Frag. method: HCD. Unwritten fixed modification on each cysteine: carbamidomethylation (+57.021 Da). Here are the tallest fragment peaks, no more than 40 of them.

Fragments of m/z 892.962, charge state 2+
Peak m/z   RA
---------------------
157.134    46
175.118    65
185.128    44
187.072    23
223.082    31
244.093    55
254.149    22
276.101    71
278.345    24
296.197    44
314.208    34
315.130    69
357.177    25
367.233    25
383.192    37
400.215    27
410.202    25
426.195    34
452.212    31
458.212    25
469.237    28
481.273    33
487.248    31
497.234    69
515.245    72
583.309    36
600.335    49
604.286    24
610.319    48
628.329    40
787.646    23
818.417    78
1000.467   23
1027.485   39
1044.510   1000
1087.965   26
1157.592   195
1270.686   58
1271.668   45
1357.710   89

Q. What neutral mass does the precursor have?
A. The expression (m/z − 1.00728) × 2 evaluates to 1783.909 Da.

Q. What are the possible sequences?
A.
#1 LAGGESLLPETLENWR - near certain

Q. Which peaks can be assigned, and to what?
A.
157.13 → a2
175.12 → y1
185.13 → b2
187.07 → internal-GE
244.09 → internal-EN
296.20 → internal-SLL-H2O
314.21 → internal-SLL
315.13 → internal-AGGE
357.18 → internal-LEN
410.20 → b5-H2O
458.21 → y3-NH3
487.25 → a6
497.23 → b6-H2O
515.25 → b6
600.34 → a7
604.29 → y4
610.32 → b7-H2O
628.33 → b7
818.42 → y6
1027.49 → y8-NH3
1044.51 → y8
1157.59 → y9
1270.69 → y10
1357.71 → y11

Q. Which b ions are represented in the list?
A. b2, b6 and b7.

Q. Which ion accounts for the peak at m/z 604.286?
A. m/z: 604.286 | Ion: y4 | Description: the last 4 residues (ENWR), charge 1+

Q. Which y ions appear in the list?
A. y1, y4, y6, y8, y9, y10 and y11.

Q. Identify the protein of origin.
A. Acyl-coenzyme A synthetase ACSM2B, mitochondrial (ACSM2B, Q68CK6), residues 335 to 350.